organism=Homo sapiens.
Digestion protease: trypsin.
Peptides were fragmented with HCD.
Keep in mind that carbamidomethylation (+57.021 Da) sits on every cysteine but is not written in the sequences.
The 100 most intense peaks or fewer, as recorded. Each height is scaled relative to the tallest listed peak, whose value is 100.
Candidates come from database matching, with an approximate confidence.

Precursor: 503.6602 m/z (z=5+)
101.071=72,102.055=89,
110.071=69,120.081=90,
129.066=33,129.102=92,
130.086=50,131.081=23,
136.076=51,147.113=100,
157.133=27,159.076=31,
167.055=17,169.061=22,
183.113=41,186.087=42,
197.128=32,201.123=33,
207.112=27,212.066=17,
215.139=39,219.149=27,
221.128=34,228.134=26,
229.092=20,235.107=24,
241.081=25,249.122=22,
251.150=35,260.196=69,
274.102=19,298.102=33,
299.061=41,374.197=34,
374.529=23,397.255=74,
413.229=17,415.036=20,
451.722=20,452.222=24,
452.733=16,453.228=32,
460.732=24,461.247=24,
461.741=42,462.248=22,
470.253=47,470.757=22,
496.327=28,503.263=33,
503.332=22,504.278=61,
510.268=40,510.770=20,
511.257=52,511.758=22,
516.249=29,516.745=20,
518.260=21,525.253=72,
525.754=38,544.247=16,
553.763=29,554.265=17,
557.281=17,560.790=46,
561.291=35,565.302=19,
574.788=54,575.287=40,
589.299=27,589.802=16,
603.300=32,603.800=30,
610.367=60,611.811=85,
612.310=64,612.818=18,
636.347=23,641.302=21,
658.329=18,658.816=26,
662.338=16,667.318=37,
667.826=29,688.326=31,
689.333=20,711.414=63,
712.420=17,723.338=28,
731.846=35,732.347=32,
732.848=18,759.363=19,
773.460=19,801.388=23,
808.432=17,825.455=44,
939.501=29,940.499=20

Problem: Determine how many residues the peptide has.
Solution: It contains 22 residues.

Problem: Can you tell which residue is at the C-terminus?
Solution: Lysine [K].

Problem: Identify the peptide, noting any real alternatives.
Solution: TGDNRKETFVGQELNNTNVHLK (prob. 0.99)

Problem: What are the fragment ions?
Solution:
  147.113 y1+
  260.196 y2+
  397.255 y3+
  496.327 y4+
  610.367 y5+
  711.414 y6+
  825.455 y7+
  413.229 y7++
  939.501 y8+
  470.253 y8++
  159.076 b2+
  274.102 b3+
  544.247 b5+
  801.388 b7+
  451.722 b8++
  525.253 b9++
  574.788 b10++
  603.300 b11++
  731.846 b13++
  129.102 y1-H2O+
  130.086 y1-NH3+
  808.432 y7-NH3+
  461.247 y8-H2O++
  461.741 y8-NH3++
  516.249 b9-H2O++
  658.329 b12-H2O++
  658.816 b12-NH3++
  723.338 b13-NH3++
  131.081 a2+
  186.087 int. GQ
  221.128 int. TF-CO
  228.134 int. LN
  229.092 int. NN
  249.122 int. TF
  251.150 int. HL
  452.222 int. TNVH
  101.071 Q immonium
  102.055 E immonium
  110.071 H immonium
  120.081 F immonium
  470.757 y8++ 13C
  525.754 b9++ 13C
  575.287 b10++ 13C
  603.800 b11++ 13C
  712.420 y6+ 13C
  732.347 b13++ 13C
  732.848 b13++ 13C2
  940.499 y8+ 13C